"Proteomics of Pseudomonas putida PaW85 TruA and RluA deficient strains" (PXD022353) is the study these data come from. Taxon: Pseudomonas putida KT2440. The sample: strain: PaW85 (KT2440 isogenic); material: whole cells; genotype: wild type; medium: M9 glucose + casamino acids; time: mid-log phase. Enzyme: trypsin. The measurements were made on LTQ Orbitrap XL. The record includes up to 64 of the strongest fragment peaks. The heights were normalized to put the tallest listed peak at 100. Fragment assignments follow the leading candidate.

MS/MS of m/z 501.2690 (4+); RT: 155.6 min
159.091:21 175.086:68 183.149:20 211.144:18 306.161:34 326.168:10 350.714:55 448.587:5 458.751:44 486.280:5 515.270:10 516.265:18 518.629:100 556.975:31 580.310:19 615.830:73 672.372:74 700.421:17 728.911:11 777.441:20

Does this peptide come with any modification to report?
Yes, modified as follows: deamidation on N11.

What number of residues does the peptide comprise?
17 residues in total.

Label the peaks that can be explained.
700.421  y(6)+
350.714  y(6)++
458.751  y(8)++ +TN[Deamidated]
516.265  y(9)++ +D
580.310  y(10)++ +K
615.830  y(11)++ +A
672.372  y(12)++ +L
448.587  y(12)+++
728.911  y(13)++ +L
777.441  y(14)++ +P
518.629  y(14)+++
556.975  y(15)+++ +D
306.161  a(2)+
183.149  PL-CO internal
211.144  PL internal
326.168  DPL internal
159.091  Imm-W

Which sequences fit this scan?
1. FWDPLLAKDTN[Deamidated]GALQRR	98%

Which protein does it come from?
Pyruvate dehydrogenase E1 component (aceE, Q88QZ5), residues 292 to 308.

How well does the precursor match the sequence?
The theoretical m/z is 501.2681, which gives an error of +1.8 ppm.